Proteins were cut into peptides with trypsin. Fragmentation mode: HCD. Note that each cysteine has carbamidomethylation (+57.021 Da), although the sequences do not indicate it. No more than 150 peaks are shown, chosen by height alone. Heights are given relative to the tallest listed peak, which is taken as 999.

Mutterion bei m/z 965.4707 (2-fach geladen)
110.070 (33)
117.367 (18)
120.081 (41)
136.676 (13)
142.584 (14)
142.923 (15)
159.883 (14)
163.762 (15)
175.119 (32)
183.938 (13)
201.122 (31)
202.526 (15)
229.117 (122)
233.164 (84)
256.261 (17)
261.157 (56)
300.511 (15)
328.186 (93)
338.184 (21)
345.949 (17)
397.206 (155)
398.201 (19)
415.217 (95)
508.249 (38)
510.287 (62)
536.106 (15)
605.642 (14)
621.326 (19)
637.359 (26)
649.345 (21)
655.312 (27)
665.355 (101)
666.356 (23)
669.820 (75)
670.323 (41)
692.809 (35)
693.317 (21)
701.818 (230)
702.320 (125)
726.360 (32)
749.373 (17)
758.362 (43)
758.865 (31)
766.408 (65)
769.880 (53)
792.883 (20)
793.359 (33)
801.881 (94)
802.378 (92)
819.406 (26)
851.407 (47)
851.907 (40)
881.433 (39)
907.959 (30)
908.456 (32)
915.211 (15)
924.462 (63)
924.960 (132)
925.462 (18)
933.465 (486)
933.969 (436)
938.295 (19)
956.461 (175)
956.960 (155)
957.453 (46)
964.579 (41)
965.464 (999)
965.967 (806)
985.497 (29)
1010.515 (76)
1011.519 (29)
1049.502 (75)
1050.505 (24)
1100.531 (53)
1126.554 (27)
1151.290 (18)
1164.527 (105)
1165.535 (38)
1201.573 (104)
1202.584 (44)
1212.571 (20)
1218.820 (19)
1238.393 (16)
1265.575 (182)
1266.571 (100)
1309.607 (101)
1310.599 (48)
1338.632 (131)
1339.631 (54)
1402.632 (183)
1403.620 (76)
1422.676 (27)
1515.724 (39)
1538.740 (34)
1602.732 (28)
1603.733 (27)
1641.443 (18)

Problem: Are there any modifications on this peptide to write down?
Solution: Yes. Modification(s): oxidation on M16.

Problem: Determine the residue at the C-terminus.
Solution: That is arginine (R).

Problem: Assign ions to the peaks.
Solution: 110.070 (imm. H); 175.119 (y1); 201.122 (a2); 229.117 (b2); 328.186 (b3); 338.184 (int(SIH)); 397.206 (b4-H2O); 415.217 (b4); 508.249 (y4); 510.287 (b5-H2O); 655.312 (b12^2); 665.355 (b6); 666.356 (b6 iso1); 669.820 (y12-CH4SO^2); 670.323 (y12-CH4SO^2 iso1); 692.809 (y12-H2O^2); 693.317 (y12-H2O^2 iso1); 701.818 (y12^2); 702.320 (y12^2 iso1); 726.360 (y13-CH4SO^2); 758.362 (y13^2); 758.865 (y13^2 iso1); 766.408 (b7); 769.880 (y14-CH4SO^2); 792.883 (y14-H2O^2); 793.359 (y14-NH3^2); 801.881 (y14^2); 802.378 (y14^2 iso1); 851.407 (y15^2); 851.907 (y15^2 iso1); 881.433 (b8); 907.959 (y16^2); 908.456 (y16^2 iso1); 933.465 (prec-CH4SO^2); 933.969 (prec-CH4SO^2 iso1); 956.461 (prec-H2O^2); 956.960 (prec-H2O^2 iso1); 965.464 (prec^2); 965.967 (prec^2 iso1); 985.497 (y9-CH4SO); 1049.502 (y9); 1050.505 (y9 iso1); 1100.531 (y10-CH4SO); 1164.527 (y10); 1165.535 (y10 iso1); 1201.573 (y11-CH4SO); 1202.584 (y11-CH4SO iso1); 1265.575 (y11); 1266.571 (y11 iso1); 1309.607 (b12); 1310.599 (b12 iso1); 1338.632 (y12-CH4SO); 1339.631 (y12-CH4SO iso1); 1402.632 (y12); 1422.676 (b13); 1515.724 (y13); 1602.732 (y14); 1603.733 (y14 iso1)

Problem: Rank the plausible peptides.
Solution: DLVSIHTDGNEQLSVM[Oxidation]R, very strong

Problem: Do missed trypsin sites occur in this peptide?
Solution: None were missed.

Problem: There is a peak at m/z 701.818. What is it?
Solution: m/z 701.818: y12^2, the last 12 residues (HTDGNEQLSVMR), charge 2+.

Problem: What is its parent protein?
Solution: Echinoderm microtubule-associated protein-like 4 (EML4, Q9HC35), residues 666 to 682.